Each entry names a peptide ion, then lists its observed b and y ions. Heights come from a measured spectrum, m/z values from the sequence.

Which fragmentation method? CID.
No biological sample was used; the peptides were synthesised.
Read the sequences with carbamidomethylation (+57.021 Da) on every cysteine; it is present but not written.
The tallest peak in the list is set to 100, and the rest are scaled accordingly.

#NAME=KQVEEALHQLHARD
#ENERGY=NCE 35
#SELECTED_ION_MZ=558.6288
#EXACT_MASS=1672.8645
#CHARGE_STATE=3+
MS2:
1318.650; 1 "y11+",
1189.607; 1 "y10+",
1176.637; 1 "b10+",
1063.553; 1 "b9+",
1060.565; 2 "y9+",
989.528; 2 "y8+",
935.495; 6 "b8+",
876.443; 10 "y7+",
798.436; 14 "b7+",
773.392; 66 "y13++",
739.385; 26 "y6+",
709.363; 100 "y12++",
692.870; 4 "b12++",
685.352; 4 "b6+",
659.829; 23 "y11++",
657.352; 8 "b11++",
614.314; 3 "b5+",
611.326; 27 "y5+",
595.307; 12 "y10++",
588.822; 10 "b10++",
532.280; 27 "b9++",
530.786; 22 "y9++",
498.242; 26 "y4+",
495.267; 4 "y8++",
485.272; 2 "b4+",
468.251; 18 "b8++",
438.725; 18 "y7++",
370.196; 3 "y6++",
361.183; 19 "y3+",
356.229; 1 "b3+",
343.179; 1 "b6++",
307.661; 1 "b5++",
306.167; 1 "y5++",
290.146; 3 "y2+",
257.161; 2 "b2+",
249.625; 2 "y4++",
243.140; 1 "b4++",
181.095; 1 "y3++"

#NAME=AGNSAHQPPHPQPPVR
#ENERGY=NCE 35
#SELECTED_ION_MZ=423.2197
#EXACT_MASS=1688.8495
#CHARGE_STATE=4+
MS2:
1024.569; 1 "y9+",
927.516; 1 "y8+",
860.401; 1 "b9+",
830.463; 1 "y7+",
781.403; 1 "y14++",
763.348; 1 "b8+",
758.376; 1 "b15++",
724.381; 1 "y13++",
708.842; 1 "b14++",
693.404; 1 "y6+",
680.865; 1 "y12++",
666.295; 1 "b7+",
660.316; 1 "b13++",
645.347; 3 "y11++",
611.789; 3 "b12++",
596.352; 1 "y5+",
576.817; 4 "y10++",
547.760; 1 "b11++",
538.237; 2 "b6+",
521.271; 100 "y14+++",
512.788; 7 "y9++",
505.920; 1 "b15+++",
499.234; 11 "b10++",
483.257; 20 "y13+++",
472.897; 1 "b14+++",
468.293; 9 "y4+",
464.262; 1 "y8++",
454.246; 11 "y12+++",
440.546; 1 "b13+++",
430.704; 3 "b9++",
415.735; 1 "y7++",
371.240; 1 "y3+",
365.509; 1 "b11+++",
347.206; 20 "y6++",
342.194; 1 "y9+++",
333.651; 2 "b7++",
330.141; 1 "b4+",
309.843; 1 "y8+++",
274.187; 1 "y2+",
269.622; 1 "b6++",
243.109; 1 "b3+",
234.650; 2 "y4++",
186.124; 1 "y3++",
175.119; 1 "y1+",
129.066; 3 "b2+"

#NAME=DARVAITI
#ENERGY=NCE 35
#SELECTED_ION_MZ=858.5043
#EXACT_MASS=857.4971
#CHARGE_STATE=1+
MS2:
743.477; 100 "y7+",
727.410; 5 "b7+",
672.440; 3 "y6+",
626.362; 5 "b6+",
516.339; 1 "y5+",
513.278; 3 "b5+",
442.241; 1 "b4+",
417.271; 1 "y4+",
346.234; 1 "y3+",
343.172; 3 "b3+"

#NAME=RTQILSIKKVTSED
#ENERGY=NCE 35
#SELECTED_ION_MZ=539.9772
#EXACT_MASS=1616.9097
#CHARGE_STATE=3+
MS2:
1119.626; 2 "y10+",
1068.689; 1 "b9+",
1006.542; 20 "y9+",
940.594; 6 "b8+",
919.509; 6 "y8+",
812.499; 30 "b7+",
806.425; 28 "y7+",
742.943; 56 "b13++",
731.412; 7 "y13++",
699.415; 29 "b6+",
678.422; 55 "b12++",
678.330; 55 "y6+",
634.906; 28 "b11++",
616.858; 4 "y11++",
612.383; 36 "b5+",
584.382; 35 "b10++",
560.316; 5 "y10++",
550.235; 3 "y5+",
503.774; 18 "y9++",
499.299; 100 "b4+",
460.258; 14 "y8++",
451.167; 12 "y4+",
403.716; 8 "y7++",
386.215; 31 "b3+",
350.211; 15 "b6++",
350.119; 15 "y3+",
306.695; 8 "b5++",
263.087; 5 "y2+",
258.156; 3 "b2+",
250.153; 3 "b4++",
193.611; 1 "b3++"

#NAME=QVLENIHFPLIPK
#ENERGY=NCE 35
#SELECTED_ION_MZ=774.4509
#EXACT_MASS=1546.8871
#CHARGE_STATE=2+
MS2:
1419.836; 1 "y12+",
1401.789; 1 "b12+",
1320.767; 19 "y11+",
1304.736; 100 "b11+",
1207.683; 15 "y10+",
1191.652; 9 "b10+",
1078.641; 27 "y9+",
1078.568; 27 "b9+",
981.515; 47 "b8+",
964.598; 81 "y8+",
851.514; 64 "y7+",
834.447; 18 "b7+",
714.455; 48 "y6+",
710.422; 7 "y12++",
701.398; 5 "b12++",
697.388; 7 "b6+",
660.887; 45 "y11++",
652.872; 7 "b11++",
604.345; 8 "y10++",
596.330; 5 "b10++",
584.304; 4 "b5+",
567.386; 85 "y5+",
539.824; 10 "y9++",
539.788; 10 "b9++",
491.261; 1 "b8++",
482.803; 3 "y8++",
470.334; 6 "y4+",
470.261; 6 "b4+",
426.261; 2 "y7++",
357.250; 15 "y3+",
341.218; 5 "b3+",
244.166; 79 "y2+",
228.134; 1 "b2+"

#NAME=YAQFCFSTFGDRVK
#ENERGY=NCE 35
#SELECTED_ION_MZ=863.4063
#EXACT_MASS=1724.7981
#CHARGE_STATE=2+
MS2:
1579.700; 14 "b13+",
1562.742; 1 "y13+",
1491.705; 8 "y12+",
1480.631; 8 "b12+",
1363.646; 70 "y11+",
1324.530; 21 "b11+",
1216.578; 100 "y10+",
1209.503; 4 "b10+",
1152.482; 7 "b9+",
1056.547; 95 "y9+",
1005.413; 9 "b8+",
909.479; 91 "y8+",
904.366; 6 "b7+",
822.447; 48 "y7+",
817.334; 28 "b6+",
790.354; 17 "b13++",
781.875; 42 "y13++",
746.356; 94 "y12++",
740.819; 13 "b12++",
721.399; 50 "y6+",
682.327; 63 "y11++",
670.265; 11 "b5+",
608.793; 17 "y10++",
574.331; 59 "y5+",
528.777; 4 "y9++",
517.309; 8 "y4+",
510.235; 19 "b4+",
455.243; 2 "y8++",
402.282; 64 "y3+",
363.166; 25 "b3+",
246.181; 1 "y2+"

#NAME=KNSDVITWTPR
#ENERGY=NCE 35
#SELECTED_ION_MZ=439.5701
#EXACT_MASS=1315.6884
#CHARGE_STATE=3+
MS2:
1045.531; 1 "b9+",
944.484; 1 "b8+",
872.499; 1 "y7+",
773.430; 1 "y6+",
758.404; 14 "b7+",
660.346; 59 "y5+",
657.357; 63 "b6+",
594.804; 2 "y10++",
571.796; 1 "b10++",
559.299; 58 "y4+",
544.273; 62 "b5+",
523.269; 12 "b9++",
494.267; 1 "y8++",
472.745; 24 "b8++",
445.204; 3 "b4+",
387.219; 13 "y6++",
379.706; 72 "b7++",
373.219; 41 "y3+",
330.677; 100 "y5++",
329.182; 42 "b6++",
280.153; 22 "y4++",
272.172; 11 "y2+",
243.145; 1 "b2+",
223.106; 1 "b4++",
187.113; 2 "y3++",
175.119; 2 "y1+"

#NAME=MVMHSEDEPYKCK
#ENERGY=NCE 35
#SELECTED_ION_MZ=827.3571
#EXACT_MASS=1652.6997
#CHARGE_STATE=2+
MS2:
1507.601; 1 "b12+",
1423.598; 9 "y11+",
1347.571; 43 "b11+",
1292.558; 24 "y10+",
1219.476; 26 "b10+",
1155.499; 84 "y9+",
1068.467; 26 "y8+",
1056.412; 4 "b9+",
959.360; 91 "b8+",
939.424; 34 "y7+",
830.317; 6 "b7+",
754.304; 39 "b12++",
715.290; 27 "b6+",
712.303; 75 "y11++",
695.354; 100 "y5+",
674.289; 3 "b11++",
646.782; 54 "y10++",
610.242; 1 "b10++",
598.302; 15 "y4+",
586.248; 16 "b5+",
578.253; 3 "y9++",
499.216; 25 "b4+",
470.216; 4 "y7++",
435.238; 10 "y3+",
362.157; 2 "b3+",
307.143; 35 "y2+"

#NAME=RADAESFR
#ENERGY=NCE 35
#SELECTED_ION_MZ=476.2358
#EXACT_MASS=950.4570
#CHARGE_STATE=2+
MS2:
795.363; 28 "y7+",
777.353; 26 "b7+",
724.326; 17 "y6+",
630.284; 22 "b6+",
609.299; 100 "y5+",
543.252; 56 "b5+",
538.262; 8 "y4+",
414.210; 15 "b4+",
409.219; 55 "y3+",
398.185; 12 "y7++",
389.180; 5 "b7++",
362.667; 3 "y6++",
343.172; 81 "b3+",
322.187; 10 "y2+",
315.646; 5 "b6++",
305.153; 6 "y5++",
272.130; 9 "b5++",
269.635; 1 "y4++",
228.146; 7 "b2+",
175.119; 24 "y1+"

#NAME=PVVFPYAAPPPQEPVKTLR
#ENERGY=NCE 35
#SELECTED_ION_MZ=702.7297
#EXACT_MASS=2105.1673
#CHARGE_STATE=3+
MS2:
1566.864; 1 "y14+",
1403.801; 1 "y13+",
1393.715; 1 "b13+",
1332.763; 1 "y12+",
1264.672; 1 "b12+",
1261.726; 6 "y11+",
1164.674; 3 "y10+",
1136.614; 1 "b11+",
1067.621; 2 "y9+",
1039.561; 1 "b10+",
1005.065; 3 "y18++",
970.568; 1 "y8+",
966.535; 1 "b18++",
942.508; 1 "b9+",
909.993; 1 "b17++",
845.456; 16 "b8+",
842.509; 1 "y7+",
832.462; 100 "y15++",
783.936; 9 "y14++",
774.419; 5 "b7+",
713.467; 2 "y6+",
703.381; 1 "b6+",
702.404; 1 "y13++",
666.885; 12 "y12++",
631.367; 46 "y11++",
616.414; 1 "y5+",
582.840; 3 "y10++",
540.318; 2 "b5+",
534.314; 3 "y9++",
517.346; 1 "y4+",
443.265; 17 "b4+",
421.758; 1 "y7++",
389.251; 1 "y3+",
357.237; 1 "y6++",
296.197; 13 "b3+",
288.203; 1 "y2+",
259.176; 1 "y4++",
197.128; 1 "b2+"